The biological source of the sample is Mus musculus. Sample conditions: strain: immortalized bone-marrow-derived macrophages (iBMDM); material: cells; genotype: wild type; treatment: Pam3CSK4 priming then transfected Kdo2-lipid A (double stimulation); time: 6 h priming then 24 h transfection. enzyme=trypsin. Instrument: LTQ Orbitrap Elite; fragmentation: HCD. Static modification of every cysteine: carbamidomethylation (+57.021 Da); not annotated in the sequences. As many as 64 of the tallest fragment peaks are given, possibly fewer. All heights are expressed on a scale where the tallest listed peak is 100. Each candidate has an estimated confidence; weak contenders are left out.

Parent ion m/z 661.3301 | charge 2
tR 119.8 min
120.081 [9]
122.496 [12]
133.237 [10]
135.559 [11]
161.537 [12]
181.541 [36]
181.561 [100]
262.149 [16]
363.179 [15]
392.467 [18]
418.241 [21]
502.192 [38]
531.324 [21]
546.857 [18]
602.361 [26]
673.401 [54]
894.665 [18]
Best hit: [Gln->pyro-Glu]-QAFDGFAALGVSR
Estimated confidence: 99%
Modified residues: cyclisation to pyroglutamate on the N-terminus
Elemental formula: C60H88N16O18
Calculated mass: 1320.6463 Da
Share of listed intensity explained: 43%
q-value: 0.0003
Organism: Mus musculus
Neutral mass: 1320.646 Da
Order not shown by the fragments: Q1-G5, G10-V11, S12-R13
What each peak is: 120.081 [Imm-F] | 262.149 [y2] | 418.241 [y4] | 502.192 [b5] | 531.324 [y5] | 602.361 [y6] | 673.401 [y7]